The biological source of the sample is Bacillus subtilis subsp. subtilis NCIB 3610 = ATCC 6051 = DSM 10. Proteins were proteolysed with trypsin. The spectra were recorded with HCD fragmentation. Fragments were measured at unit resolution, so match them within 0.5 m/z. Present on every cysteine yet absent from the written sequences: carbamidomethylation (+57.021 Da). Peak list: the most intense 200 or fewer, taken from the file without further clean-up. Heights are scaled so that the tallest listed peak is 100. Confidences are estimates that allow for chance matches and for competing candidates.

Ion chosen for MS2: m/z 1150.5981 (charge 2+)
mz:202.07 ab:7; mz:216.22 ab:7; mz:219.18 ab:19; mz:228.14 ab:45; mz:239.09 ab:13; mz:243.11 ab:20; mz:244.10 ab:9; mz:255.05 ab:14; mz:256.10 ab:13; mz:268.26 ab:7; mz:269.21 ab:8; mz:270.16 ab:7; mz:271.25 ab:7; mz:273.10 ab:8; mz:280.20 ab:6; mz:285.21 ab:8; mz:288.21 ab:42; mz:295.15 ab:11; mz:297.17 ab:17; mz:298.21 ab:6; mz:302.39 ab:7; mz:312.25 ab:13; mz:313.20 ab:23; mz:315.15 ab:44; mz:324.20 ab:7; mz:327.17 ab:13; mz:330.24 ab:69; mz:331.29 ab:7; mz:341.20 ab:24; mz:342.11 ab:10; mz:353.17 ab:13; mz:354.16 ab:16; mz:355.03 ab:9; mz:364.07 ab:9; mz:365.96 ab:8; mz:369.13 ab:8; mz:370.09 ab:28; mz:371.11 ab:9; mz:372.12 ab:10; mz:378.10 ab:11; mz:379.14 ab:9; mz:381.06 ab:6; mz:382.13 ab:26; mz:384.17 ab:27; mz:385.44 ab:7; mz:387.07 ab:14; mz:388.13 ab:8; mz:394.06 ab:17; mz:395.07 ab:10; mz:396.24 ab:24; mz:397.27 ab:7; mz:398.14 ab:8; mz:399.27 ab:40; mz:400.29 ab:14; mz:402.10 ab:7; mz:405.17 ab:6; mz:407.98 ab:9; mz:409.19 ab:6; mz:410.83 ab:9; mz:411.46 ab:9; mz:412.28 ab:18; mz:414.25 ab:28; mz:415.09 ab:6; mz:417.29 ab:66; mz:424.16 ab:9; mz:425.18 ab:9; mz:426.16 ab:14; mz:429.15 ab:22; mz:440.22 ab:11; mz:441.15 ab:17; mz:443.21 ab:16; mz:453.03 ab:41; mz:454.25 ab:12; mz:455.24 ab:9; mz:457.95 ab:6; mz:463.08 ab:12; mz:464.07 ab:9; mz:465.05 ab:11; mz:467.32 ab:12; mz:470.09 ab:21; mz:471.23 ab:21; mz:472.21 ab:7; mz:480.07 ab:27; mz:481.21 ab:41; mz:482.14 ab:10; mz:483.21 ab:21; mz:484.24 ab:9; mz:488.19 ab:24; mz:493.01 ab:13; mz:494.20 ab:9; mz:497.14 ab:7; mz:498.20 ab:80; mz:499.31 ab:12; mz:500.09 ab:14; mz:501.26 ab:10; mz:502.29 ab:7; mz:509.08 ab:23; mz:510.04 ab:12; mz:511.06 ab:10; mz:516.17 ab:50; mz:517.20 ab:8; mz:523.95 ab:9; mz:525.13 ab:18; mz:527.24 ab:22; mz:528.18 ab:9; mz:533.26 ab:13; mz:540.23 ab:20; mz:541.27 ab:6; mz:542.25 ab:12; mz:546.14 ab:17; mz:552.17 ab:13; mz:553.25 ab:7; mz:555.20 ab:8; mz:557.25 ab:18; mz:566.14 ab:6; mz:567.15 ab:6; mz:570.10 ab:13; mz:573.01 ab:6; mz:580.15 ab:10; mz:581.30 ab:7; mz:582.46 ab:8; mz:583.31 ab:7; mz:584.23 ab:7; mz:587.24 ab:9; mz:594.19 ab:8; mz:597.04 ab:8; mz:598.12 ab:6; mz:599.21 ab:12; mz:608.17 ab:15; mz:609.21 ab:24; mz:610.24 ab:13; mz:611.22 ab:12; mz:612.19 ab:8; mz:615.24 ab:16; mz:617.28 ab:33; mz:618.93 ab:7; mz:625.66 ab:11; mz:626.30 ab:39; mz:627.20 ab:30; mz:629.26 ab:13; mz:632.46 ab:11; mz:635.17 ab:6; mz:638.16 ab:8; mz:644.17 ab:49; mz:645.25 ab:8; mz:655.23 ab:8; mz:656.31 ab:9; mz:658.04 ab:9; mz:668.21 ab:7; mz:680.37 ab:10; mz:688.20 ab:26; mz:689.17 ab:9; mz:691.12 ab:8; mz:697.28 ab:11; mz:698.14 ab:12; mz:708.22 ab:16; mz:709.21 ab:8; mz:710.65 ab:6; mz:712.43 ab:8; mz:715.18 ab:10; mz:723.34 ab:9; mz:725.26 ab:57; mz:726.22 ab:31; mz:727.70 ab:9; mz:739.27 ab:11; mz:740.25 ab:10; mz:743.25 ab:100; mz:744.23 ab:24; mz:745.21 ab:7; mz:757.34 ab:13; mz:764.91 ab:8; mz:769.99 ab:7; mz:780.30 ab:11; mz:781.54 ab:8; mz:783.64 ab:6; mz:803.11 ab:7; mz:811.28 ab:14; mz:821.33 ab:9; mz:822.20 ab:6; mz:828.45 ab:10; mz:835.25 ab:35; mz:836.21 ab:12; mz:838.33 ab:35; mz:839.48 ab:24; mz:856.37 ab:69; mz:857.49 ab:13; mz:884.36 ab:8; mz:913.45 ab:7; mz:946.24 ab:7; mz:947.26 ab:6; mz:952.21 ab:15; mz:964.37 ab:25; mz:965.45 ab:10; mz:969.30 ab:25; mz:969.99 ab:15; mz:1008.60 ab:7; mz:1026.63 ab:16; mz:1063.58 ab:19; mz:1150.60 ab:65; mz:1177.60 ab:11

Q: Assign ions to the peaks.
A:
288.21 → y2
417.29 → y3
546.14 → y4
617.28 → y5
688.20 → y6
835.25 → y7
964.37 → y8
1063.58 → y9
1177.60 → y10
202.07 → b3
330.24 → b4
516.17 → b6
644.17 → b7
743.25 → b8
856.37 → b9
1026.63 → b11
498.20 → b6-H2O
626.30 → b7-H2O
725.26 → b8-H2O
838.33 → b9-H2O
1008.60 → b11-H2O
488.19 → a6
828.45 → a9
499.31 → b6-H2O iso1
517.20 → b6 iso1
645.25 → b7 iso1
689.17 → y6 iso1
726.22 → b8-H2O iso1
744.23 → b8 iso1
836.21 → y7 iso1
857.49 → b9 iso1
965.45 → y8 iso1

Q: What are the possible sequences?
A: SGGQSVQVIIGPNVEFAAEELR
Reliability: 0.99